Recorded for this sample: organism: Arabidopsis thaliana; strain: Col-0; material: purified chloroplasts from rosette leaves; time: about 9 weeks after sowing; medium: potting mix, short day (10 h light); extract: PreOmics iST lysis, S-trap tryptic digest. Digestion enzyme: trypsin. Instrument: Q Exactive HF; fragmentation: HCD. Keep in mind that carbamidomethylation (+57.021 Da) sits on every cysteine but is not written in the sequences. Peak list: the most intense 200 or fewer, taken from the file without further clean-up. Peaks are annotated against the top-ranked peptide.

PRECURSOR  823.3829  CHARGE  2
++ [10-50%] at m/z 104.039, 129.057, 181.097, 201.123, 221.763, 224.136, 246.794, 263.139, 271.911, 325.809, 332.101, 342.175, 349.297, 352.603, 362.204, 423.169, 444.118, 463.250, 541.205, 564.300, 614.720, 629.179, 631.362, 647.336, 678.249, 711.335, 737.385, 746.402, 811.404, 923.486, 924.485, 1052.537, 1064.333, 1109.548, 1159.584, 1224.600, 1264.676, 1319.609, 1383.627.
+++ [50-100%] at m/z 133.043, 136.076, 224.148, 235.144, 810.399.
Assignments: y4 (362.20), y5 (463.25), y6 (564.30), y7 (711.34), y8 (810.40), y9 (923.49), y10 (1052.54), y11 (1109.55), y13 (1383.63), b2 (263.14), b3 (423.17), y7-CH4SO (647.34), y8-CH4SO (746.40), a2 (235.14), internal CNG (332.10), imm C(cam) (133.04), imm Y (136.08), y8 M+1 (811.40), y9 M+1 (924.49)
Peptide matches:
1) VYCNGELVM(ox)TTGGTK: almost certain
PTMs: oxidation on M9
Elemental formula: C68H112N18O25S2
Share of listed intensity explained: 62%
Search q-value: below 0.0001
Protein: Large ribosomal subunit protein bL31c (RPL31, Q9FWS4)
Protein positions: 63-77
Precursor neutral mass: 1644.751 Da